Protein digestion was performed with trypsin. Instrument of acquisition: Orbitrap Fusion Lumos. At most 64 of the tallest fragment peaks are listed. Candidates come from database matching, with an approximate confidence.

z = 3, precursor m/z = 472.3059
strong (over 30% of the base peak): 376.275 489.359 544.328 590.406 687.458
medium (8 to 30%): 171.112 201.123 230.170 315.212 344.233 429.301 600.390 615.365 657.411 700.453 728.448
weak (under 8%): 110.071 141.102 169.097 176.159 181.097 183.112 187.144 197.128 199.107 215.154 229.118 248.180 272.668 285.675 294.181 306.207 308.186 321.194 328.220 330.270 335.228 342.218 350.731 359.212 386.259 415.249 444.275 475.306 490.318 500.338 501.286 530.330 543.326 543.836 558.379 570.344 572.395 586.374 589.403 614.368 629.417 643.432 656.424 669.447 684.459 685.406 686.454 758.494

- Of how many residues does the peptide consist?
  Peptide length = 9 residues.

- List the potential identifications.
  AK[TMT6plex]DIAPTLK[TMT6plex], 0.99

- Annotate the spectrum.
  376.275 y1 | 489.359 y2 | 590.406 y3 | 687.458 y4 | 344.233 y4 2+ | 758.494 y5 | 429.301 b2 | 215.154 b2 2+ | 544.328 b3 | 272.668 b3 2+ | 657.411 b4 | 728.448 b5 | 572.395 y3-H2O | 669.447 y4-H2O | 335.228 y4-H2O 2+ | 629.417 a4 | 700.453 a5 | 141.102 int AP-CO | 169.097 int AP | 171.112 int PT-CO | 181.097 int PT-H2O | 199.107 int PT | 201.123 int DI-CO | 229.118 int DI | 586.374 int K[TMT6plex]DI | 230.170 tag ion

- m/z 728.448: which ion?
  Ion: b5. m/z: 728.448. Corresponds to the first 5 residues (AKDIA), charge 1+.